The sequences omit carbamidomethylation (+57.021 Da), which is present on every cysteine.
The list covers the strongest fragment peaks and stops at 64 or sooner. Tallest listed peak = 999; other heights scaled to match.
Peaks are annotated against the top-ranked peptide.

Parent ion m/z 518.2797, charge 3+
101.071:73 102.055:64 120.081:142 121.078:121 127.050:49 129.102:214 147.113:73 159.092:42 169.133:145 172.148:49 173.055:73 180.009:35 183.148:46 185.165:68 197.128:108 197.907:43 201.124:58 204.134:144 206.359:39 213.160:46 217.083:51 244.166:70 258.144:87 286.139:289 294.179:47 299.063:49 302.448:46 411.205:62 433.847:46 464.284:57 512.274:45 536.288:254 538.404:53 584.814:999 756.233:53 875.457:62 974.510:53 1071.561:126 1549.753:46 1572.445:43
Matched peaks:
* 147.113 = y1
* 204.134 = y2
* 974.510 = y9
* 1071.561 = y10
* 536.288 = y10(2+)
* 584.814 = y11(2+)
* 173.055 = b2
* 286.139 = b3
* 129.102 = y1-H2O
* 258.144 = a3
* 512.274 = p-H2O(3+)
* 169.133 = internal-VP-CO
* 185.165 = internal-IV-CO
* 197.128 = internal-VP
* 213.160 = internal-IV
* 294.179 = internal-VPP
* 464.284 = internal-PPVGL
* 102.055 = imm(E)
Best hit: GDIVPPVGLKDEEGK
Chance of being right: 99%
Calculated mass: 1551.8144 Da
Mass error: +1.8 ppm
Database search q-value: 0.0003
Neutral mass: 1551.817 Da

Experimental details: The sample under study is from Physcomitrium patens. Recorded for this sample: material: protonema; treatment: high light; time: 1 h; mixed genotypes: wild type background (plastid roGFP2 sensor line) and gr1 knockout. Protease used: trypsin. Recorded with HCD fragmentation (instrument: Q Exactive).